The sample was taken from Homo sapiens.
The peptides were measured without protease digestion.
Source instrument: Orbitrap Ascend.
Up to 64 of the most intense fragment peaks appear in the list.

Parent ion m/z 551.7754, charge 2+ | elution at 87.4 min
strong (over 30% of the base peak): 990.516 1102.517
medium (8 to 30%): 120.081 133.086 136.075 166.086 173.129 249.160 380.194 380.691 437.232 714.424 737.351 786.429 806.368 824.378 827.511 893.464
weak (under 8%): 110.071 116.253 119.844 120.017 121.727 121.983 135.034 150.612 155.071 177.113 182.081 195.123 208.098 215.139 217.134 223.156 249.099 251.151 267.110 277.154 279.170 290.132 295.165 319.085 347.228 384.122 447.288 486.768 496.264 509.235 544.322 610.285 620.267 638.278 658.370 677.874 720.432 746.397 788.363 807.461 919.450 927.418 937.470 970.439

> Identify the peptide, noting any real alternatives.
EHIEEVSLF
Confidence: near certain, 99%

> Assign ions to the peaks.
b7-18: 806.37
imm. F: 120.08
y1: 166.09
b7: 824.38
b6: 737.35
b3: 380.19
b5: 638.28
b8-18: 919.45
b2: 267.11
imm. H: 110.07
b8: 937.47
b5-18: 620.27
b4: 509.24
b2-18: 249.10
y2: 279.17
a5: 610.29

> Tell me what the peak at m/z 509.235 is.
Ion b4 is the peak at m/z 509.235: the first 4 residues (EHIE), charge 1+.

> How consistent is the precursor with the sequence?
m/z calculated: 551.7744. Resulting error: +1.8 ppm.

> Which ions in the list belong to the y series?
y1 and y2.